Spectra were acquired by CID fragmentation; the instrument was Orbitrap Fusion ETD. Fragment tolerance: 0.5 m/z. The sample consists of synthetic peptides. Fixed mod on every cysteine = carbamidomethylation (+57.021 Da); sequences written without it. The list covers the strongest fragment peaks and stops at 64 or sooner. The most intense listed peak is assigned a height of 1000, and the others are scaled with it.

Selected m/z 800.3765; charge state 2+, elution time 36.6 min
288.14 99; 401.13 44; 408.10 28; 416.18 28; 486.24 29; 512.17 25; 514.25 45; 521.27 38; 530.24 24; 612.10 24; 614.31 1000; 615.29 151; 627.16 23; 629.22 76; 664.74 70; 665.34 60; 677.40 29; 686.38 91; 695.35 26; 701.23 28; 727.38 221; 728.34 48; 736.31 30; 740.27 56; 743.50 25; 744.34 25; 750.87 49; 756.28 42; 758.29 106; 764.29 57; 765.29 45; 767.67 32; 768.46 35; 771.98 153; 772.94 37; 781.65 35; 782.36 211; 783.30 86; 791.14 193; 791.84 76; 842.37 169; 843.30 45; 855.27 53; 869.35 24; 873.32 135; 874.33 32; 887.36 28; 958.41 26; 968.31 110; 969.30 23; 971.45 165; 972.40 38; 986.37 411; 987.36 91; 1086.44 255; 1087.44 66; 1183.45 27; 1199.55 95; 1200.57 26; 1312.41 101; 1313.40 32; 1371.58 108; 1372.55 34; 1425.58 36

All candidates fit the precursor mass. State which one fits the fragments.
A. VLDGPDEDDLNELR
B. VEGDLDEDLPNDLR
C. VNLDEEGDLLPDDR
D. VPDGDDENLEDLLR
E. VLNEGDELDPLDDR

Select B (VEGDLDEDLPNDLR).

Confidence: firm
Peaks accounted for: {"y2": 288.14, "b4": 401.13, "b5": 514.25, "y5": 614.31, "y5 isotope": 615.29, "b6": 629.22, "y12++": 686.38, "y6": 727.38, "y6 isotope": 728.34, "b7-H2O": 740.27, "y13++": 750.87, "b7": 758.29, "parent-H2O++": 791.14, "y7": 842.37, "y7 isotope": 843.30, "b8-H2O": 855.27, "b8": 873.32, "b8 isotope": 874.33, "a9": 958.41, "b9-H2O": 968.31, "b9-H2O isotope": 969.30, "y8": 971.45, "y8 isotope": 972.40, "b9": 986.37, "b9 isotope": 987.36, "y9": 1086.44, "y9 isotope": 1087.44, "y10": 1199.55, "y10 isotope": 1200.57, "b12": 1312.41, "b12 isotope": 1313.40, "y12": 1371.58, "y12 isotope": 1372.55, "b13": 1425.58}